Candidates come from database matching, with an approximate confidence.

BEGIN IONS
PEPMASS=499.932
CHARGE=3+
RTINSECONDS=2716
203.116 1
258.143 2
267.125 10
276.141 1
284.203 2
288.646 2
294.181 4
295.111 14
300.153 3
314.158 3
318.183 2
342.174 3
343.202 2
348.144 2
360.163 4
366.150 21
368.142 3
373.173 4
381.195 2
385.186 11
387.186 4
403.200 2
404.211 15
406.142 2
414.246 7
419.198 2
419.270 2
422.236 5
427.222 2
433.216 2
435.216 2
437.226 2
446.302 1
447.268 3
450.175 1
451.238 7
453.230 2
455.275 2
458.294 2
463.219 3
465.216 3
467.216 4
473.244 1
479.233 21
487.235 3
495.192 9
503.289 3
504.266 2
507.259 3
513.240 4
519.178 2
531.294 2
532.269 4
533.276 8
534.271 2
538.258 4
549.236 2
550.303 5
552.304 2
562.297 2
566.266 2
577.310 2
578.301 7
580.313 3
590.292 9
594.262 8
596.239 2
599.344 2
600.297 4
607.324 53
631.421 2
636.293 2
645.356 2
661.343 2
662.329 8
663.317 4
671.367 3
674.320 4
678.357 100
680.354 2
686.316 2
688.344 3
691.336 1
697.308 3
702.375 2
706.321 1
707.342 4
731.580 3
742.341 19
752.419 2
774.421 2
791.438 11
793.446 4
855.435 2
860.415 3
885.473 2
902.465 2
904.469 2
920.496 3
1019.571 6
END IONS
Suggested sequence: MYAIVEIAGQQFK
Confidence in the match: 0.99
Cleavages seen: 10 of 12; Protein match: Large ribosomal subunit protein bL21 (rplU, A5FJP5); Protein's organism: Flavobacterium johnsoniae
Fragment matches:
mz,ion
678.357,y6
607.324,y5
479.233,b4
366.150,b3
295.111,b2
791.438,y7
385.186,int. AGQQ
590.292,y5-NH3
533.276,y4-NH3
578.301,b5
451.238,a4
1019.571,y9
422.236,y3
550.303,y4
294.181,y2
707.342,b6
920.496,y8
348.144,b3-H2O
902.465,y8-H2O
774.421,y7-NH3
661.343,y6-NH3

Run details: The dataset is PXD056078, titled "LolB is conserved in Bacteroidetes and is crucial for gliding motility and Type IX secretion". The sample is from Flavobacterium johnsoniae. Enzyme used for proteolysis: trypsin. Note that the instrument was timsTOF Pro.